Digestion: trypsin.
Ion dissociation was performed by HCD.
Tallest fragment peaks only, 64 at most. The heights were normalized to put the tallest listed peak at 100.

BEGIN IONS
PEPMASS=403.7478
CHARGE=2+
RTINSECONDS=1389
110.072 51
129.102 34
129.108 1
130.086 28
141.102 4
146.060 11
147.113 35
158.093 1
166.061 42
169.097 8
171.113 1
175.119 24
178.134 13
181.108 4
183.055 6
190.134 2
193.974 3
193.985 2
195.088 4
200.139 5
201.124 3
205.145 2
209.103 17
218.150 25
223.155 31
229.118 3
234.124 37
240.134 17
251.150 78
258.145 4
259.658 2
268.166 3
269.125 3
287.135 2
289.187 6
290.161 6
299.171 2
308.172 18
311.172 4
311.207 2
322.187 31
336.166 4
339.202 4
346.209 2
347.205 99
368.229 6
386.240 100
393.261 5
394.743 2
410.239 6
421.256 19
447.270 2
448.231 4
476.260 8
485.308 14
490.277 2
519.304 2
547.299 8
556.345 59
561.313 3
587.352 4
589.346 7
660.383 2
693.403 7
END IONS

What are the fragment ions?
* 110.072 = H immonium
* 129.102 = y_1-H2O
* 130.086 = y_1-NH3
* 141.102 = internal PA-CO
* 147.113 = y_1
* 169.097 = internal PA
* 171.113 = internal AV
* 181.108 = internal HA-CO
* 200.139 = y_2-H2O
* 201.124 = y_2-NH3
* 209.103 = internal HA
* 218.150 = y_2
* 223.155 = a_2
* 240.134 = internal PAA
* 251.150 = b_2
* 259.658 = b_5 2+
* 268.166 = internal AVP
* 289.187 = y_3
* 308.172 = internal HAV
* 322.187 = b_3
* 339.202 = internal AVPA
* 347.205 = y_7 2+
* 368.229 = y_4-H2O
* 386.240 = y_4
* 393.261 = a_4
* 394.743 = parent-H2O 2+
* 421.256 = b_4
* 485.308 = y_5
* 556.345 = y_6
* 589.346 = b_6
* 660.383 = b_7
* 693.403 = y_7

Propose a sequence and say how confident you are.
LHAVPAAK - 99%

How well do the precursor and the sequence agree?
Taking 403.7478 as the calculated m/z, the error equals 0.0 ppm.

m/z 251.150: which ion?
That peak, m/z 251.150, is b_2: the first 2 residues (LH), charge 1+.

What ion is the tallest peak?
The m/z 386.240 peak is y_4, meaning the last 4 residues (PAAK), charge 1+.